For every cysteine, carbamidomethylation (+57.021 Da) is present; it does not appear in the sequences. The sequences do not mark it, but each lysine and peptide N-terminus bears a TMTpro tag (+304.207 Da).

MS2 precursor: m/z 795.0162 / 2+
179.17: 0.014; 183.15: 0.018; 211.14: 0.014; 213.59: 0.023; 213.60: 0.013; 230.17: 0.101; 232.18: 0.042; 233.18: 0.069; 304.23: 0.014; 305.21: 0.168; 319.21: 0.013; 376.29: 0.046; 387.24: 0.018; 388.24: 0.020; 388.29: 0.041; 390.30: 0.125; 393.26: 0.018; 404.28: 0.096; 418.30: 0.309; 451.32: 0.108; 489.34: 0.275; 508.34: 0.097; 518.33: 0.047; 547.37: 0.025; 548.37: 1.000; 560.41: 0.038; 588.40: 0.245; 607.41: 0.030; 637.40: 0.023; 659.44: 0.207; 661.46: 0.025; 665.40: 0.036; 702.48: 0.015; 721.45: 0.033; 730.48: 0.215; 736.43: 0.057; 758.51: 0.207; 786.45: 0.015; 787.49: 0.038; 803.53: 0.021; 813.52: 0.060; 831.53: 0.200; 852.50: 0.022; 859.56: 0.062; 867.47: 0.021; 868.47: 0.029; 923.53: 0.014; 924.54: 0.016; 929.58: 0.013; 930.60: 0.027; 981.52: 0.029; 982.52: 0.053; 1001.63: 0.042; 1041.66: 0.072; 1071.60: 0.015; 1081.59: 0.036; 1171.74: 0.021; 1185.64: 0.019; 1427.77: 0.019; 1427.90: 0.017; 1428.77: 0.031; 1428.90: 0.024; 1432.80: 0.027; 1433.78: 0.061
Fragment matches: 451.32 (y1 +K) | 548.37 (y2 +P) | 661.46 (y3 +I) | 758.51 (y4 +P) | 859.56 (y5 +T) | 930.60 (y6 +A) | 1001.63 (y7 +A) | 1171.74 (y9 +AV) | 418.30 (b1 +I) | 489.34 (b2 +A) | 588.40 (b3 +V) | 659.44 (b4 +A) | 730.48 (b5 +A) | 831.53 (b6 +T) | 1041.66 (b8 +PI) | 813.52 (b6-H2O) | 390.30 (a1) | 560.41 (a3) | 702.48 (a5) | 803.53 (a6) | 183.15 (internal PI-CO) | 211.14 (internal PI) | 305.21 (cleaved tag)
Sequence: IAVAATPIPK
Est. probability: 0.99
Mass error: -1.9 ppm | Bond coverage: 9 of 9 | Observed mass: 1588.018 Da | Termini: one end was not made by the enzyme | Residues the ladder does not order: none

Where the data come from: organism=Homo sapiens. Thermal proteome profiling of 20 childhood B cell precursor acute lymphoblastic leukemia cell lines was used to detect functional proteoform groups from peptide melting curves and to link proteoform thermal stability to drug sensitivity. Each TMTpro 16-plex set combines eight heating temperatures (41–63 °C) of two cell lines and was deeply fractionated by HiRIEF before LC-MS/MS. Sample conditions: material: cells; health: childhood B cell precursor acute lymphoblastic leukemia; extract: soluble protein after heat treatment; fraction: 56. The peptides result from digestion with trypsin. Acquisition details: instrument Q Exactive HF, fragmentation HCD.